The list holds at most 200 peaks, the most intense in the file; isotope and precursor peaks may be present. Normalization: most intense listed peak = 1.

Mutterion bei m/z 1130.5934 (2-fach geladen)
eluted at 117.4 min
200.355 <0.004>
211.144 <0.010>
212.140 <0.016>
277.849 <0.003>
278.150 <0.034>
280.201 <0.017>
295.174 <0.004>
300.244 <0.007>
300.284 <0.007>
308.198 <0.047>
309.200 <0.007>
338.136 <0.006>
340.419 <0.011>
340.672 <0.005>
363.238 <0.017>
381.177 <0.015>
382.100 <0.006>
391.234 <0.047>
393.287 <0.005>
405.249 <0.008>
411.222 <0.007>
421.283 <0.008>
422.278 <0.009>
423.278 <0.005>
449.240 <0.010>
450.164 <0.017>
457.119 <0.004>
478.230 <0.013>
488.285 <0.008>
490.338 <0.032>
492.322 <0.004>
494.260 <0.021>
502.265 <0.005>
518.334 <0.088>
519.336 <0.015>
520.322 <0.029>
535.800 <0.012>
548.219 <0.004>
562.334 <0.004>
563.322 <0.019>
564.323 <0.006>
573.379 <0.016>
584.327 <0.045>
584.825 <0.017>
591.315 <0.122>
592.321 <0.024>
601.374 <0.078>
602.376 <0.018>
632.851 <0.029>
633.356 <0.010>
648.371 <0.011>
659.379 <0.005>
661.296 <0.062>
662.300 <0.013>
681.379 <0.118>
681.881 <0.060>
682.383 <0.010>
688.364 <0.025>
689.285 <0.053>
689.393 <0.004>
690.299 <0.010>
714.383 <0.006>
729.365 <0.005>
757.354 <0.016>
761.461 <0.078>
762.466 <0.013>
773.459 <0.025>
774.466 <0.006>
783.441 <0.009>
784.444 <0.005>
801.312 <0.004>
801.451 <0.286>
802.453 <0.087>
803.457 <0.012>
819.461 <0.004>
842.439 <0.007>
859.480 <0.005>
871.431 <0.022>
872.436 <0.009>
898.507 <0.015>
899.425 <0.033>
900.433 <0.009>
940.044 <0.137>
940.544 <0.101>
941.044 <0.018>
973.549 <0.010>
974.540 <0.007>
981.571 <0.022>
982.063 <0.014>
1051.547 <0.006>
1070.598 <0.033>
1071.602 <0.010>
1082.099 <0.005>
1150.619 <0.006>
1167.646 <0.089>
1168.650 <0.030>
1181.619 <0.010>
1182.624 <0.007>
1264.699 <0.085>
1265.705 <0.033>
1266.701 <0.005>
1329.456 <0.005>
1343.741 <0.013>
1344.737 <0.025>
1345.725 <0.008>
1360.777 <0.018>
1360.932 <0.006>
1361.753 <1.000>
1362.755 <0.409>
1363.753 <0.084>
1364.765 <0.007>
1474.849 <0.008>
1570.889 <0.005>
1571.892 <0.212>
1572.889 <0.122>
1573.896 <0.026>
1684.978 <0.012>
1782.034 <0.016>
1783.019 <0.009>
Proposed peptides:
- AET(ph)PPLPIPPPPPDIQPLER(+6)	99%
Elemental formula: C95[13C]6H161N24O32P; Monoisotopic mass: 2259.1648 Da; Error: +3.3 ppm; Matched intensity: 85%; Bonds covered: 13 of 19; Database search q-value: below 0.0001; Taxon: Homo sapiens; Observed mass: 2259.172 Da
Interpreted peaks: [(211.144, "internal PL"), (308.198, "internal PPL"), (309.200, "internal PPL M+1"), (381.177, "b4-H3PO4"), (382.100, "b3"), (405.249, "y3-H2O"), (421.283, "internal PLPI"), (478.230, "b5-H3PO4"), (518.334, "internal PPLPI"), (519.336, "internal PPLPI M+1"), (520.322, "y4"), (584.327, "y10++"), (584.825, "y10++ M+1"), (591.315, "b6-H3PO4"), (592.321, "b6-H3PO4 M+1"), (632.851, "y11++"), (633.356, "y11++ M+1"), (648.371, "y5"), (661.296, "a6"), (662.300, "a6 M+1"), (681.379, "y12++"), (681.881, "y12++ M+1"), (682.383, "y12++ M+2"), (688.364, "b7-H3PO4"), (689.285, "b6"), (761.461, "y6"), (762.466, "y6 M+1"), (801.451, "b8-H3PO4"), (802.453, "b8-H3PO4 M+1"), (803.457, "b8-H3PO4 M+2"), (871.431, "a8"), (872.436, "a8 M+1"), (898.507, "b9-H3PO4"), (899.425, "b8"), (900.433, "b8 M+1"), (940.044, "y17++"), (940.544, "y17++ M+1"), (941.044, "y17++ M+2"), (973.549, "y8"), (981.571, "y18-H3PO4++"), (1070.598, "y9"), (1071.602, "y9 M+1"), (1150.619, "y10-NH3"), (1167.646, "y10"), (1168.650, "y10 M+1"), (1264.699, "y11"), (1265.705, "y11 M+1"), (1266.701, "y11 M+2"), (1343.741, "y12-H2O"), (1344.737, "y12-NH3"), (1361.753, "y12"), (1362.755, "y12 M+1"), (1363.753, "y12 M+2"), (1364.765, "y12 M+3"), (1474.849, "y13"), (1571.892, "y14"), (1572.889, "y14 M+1"), (1573.896, "y14 M+2"), (1684.978, "y15"), (1782.034, "y16")]

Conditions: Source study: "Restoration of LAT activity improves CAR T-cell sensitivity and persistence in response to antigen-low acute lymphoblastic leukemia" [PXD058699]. Species of origin: Homo sapiens. Sample conditions: strain: Jurkat (CD22BBz CAR clone) co-incubated with NALM6; material: cells; time: 15 min co-incubation; extract: phosphopeptides (TiO2 and Fe-NTA enrichment); fraction: high pH fraction 5. The proteins had been digested by trypsin. MS instrument: Q Exactive HF-X | fragmentation: HCD.